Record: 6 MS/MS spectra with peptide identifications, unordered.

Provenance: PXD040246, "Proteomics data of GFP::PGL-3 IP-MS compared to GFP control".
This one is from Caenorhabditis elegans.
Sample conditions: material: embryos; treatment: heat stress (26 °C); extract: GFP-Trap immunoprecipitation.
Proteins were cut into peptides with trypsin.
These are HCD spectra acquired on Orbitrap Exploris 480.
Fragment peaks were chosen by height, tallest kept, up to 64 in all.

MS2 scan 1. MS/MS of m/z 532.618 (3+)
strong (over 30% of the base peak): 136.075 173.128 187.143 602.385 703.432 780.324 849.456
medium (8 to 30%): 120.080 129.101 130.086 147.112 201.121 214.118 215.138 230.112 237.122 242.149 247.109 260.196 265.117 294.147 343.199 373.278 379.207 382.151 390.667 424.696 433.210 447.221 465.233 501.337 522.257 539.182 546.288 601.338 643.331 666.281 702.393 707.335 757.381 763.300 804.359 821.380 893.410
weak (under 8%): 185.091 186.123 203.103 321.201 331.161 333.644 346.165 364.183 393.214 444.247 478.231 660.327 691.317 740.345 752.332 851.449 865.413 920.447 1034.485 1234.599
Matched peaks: 147.112 (y(1) +K), 260.196 (y(2) +L), 373.278 (y(3) +L), 187.143 (y(3)(2+)), 501.337 (y(5) +GA), 602.385 (y(6) +T), 703.432 (y(7) +T), 242.149 (b(2) +LQ), 379.207 (b(3) +H), 666.281 (b(6) +GDD), 333.644 (b(6)(2+)), 780.324 (b(7) +N), 390.667 (b(7)(2+)), 893.410 (b(8) +I), 129.101 (y(1)-H2O), 130.086 (y(1)-NH3), 763.300 (b(7)-NH3), 382.151 (b(7)-NH3(2+)), 752.332 (a(7)), 865.413 (a(8)), 185.091 (int. TT-H2O), 203.103 (int. TT), 215.138 (int. IT), 230.112 (int. TGA), 331.161 (int. TTGA)
First choice: LQHGDDNITTGALLK, 99%
Mods: none
Share of listed intensity explained: 50%
Residues the ladder does not order: L1-Q2, G4-D6, G11-A12

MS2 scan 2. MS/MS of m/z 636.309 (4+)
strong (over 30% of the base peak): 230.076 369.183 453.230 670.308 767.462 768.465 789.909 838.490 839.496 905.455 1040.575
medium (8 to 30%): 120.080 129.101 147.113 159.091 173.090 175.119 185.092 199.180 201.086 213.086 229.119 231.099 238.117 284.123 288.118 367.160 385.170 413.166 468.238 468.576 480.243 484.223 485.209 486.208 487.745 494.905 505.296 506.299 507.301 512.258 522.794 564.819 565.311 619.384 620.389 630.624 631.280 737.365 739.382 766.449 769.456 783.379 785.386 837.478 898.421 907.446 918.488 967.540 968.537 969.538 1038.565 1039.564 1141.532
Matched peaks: 175.119 (y(1) +R), 512.258 (y(4) +HAE), 737.365 (y(6) +PQ), 369.183 (y(6)(2+)), 905.455 (y(8) +PA), 453.230 (y(8)(2+)), 468.238 (y(13)(3+)), 484.223 (b(4)), 670.308 (b(5) +W), 783.379 (b(6) +I), 898.421 (b(7) +D), 284.123 (int. PDA), 288.118 (int. DAT), 385.170 (int. PDAT), 120.080 (Imm-F), 159.091 (Imm-W), 468.576 (y(13)(3+)+i)
First choice: HFAQWIDQNPDATIPAPQHAER, 90%
Mods: none
Share of listed intensity explained: 30%
Residues the ladder does not order: H1-Q4, Q8-N9, P10-I14, P15-A16, P17-Q18, H19-E21

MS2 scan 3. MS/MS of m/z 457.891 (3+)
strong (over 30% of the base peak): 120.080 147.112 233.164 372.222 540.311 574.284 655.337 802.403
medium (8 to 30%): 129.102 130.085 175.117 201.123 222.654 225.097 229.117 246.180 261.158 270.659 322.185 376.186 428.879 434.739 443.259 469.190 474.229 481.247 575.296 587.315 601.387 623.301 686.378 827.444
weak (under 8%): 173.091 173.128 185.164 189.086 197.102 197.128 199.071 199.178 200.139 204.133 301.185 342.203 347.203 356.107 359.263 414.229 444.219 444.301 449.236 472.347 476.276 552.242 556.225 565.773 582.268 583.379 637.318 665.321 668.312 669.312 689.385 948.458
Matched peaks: 175.117 (y(1) +R), 444.301 (y(3) +LR), 222.654 (y(3)(2+)), 481.247 (y(7)(2+)), 574.284 (y(8)(2+) +W), 428.879 (y(9)(3+) +H), 225.097 (b(2) +SH), 565.773 (y(8)-NH3(2+)), 197.102 (a(2))
First choice: SHWLC[Carbamidomethyl]EDLRR, 90%
Mods: carbamidomethylation on C5
Share of listed intensity explained: 15%
Residues the ladder does not order: L4-D7, L8-R9

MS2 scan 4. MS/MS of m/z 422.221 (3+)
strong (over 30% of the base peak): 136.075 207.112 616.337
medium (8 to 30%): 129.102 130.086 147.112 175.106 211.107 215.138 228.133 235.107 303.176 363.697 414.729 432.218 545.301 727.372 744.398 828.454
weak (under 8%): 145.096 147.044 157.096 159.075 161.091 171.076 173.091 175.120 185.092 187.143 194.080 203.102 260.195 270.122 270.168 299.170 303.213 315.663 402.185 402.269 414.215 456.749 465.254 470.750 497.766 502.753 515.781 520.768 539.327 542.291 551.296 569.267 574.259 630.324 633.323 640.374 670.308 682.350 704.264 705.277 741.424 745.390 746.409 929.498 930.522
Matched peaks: 147.112 (y(1) +K), 260.195 (y(2) +L), 402.269 (y(4) +AA), 539.327 (y(5) +H), 270.168 (y(5)(2+)), 640.374 (y(6) +T), 741.424 (y(7) +T), 828.454 (y(8) +S), 414.729 (y(8)(2+)), 929.498 (y(9) +T), 465.254 (y(9)(2+)), 515.781 (y(10)(2+) +T), 551.296 (y(11)(2+) +A), 235.107 (b(2) +YA), 129.102 (y(1)-H2O), 130.086 (y(1)-NH3), 542.291 (y(11)-H2O(2+)), 207.112 (a(2)), 145.096 (int. AT-CO), 173.091 (int. AT), 175.106 (int. TT-CO), 185.092 (int. TT-H2O), 203.102 (int. TT), 136.075 (Imm-Y)
First choice: YATTSTTHAALK, 99%
Mods: none
Share of listed intensity explained: 49%
Residues the ladder does not order: none

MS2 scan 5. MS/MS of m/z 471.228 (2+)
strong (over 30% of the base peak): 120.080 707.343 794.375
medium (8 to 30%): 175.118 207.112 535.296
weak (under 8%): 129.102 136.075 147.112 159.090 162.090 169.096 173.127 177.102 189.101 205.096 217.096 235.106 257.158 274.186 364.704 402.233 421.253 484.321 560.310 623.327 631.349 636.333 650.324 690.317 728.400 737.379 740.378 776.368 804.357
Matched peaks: 175.118 (y(1) +R), 274.186 (y(2) +V), 421.253 (y(3) +F), 535.296 (y(4) +N), 650.324 (y(5) +D), 707.343 (y(6) +G), 794.375 (y(7) +S), 235.106 (b(2) +FS), 257.158 (y(2)-NH3), 690.317 (y(6)-NH3), 776.368 (y(7)-H2O), 217.096 (b(2)-H2O), 207.112 (a(2)), 120.080 (Imm-F)
First choice: FSGDNFVR, 99%
Mods: none
Share of listed intensity explained: 86%
Residues the ladder does not order: none

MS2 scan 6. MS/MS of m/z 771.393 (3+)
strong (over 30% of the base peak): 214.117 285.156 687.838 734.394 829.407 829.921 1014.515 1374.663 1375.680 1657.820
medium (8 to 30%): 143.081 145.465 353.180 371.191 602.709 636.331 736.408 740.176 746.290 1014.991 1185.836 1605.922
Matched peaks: 734.394 (y(6)), 1374.663 (y(12)), 687.838 (y(12)(2+)), 1657.820 (y(15) +PSV), 829.407 (y(15)(2+)), 1014.515 (y(19)(2+)), 143.081 (b(2) +AA), 214.117 (b(3) +A), 285.156 (b(4) +A), 371.191 (int. PSSV)
First choice: AAAAPSSVPSVPAENTQPQQHPK, 90%
Mods: none
Share of listed intensity explained: 58%
Residues the ladder does not order: P5-V8, P9-V11, P12-Q17, P18-K23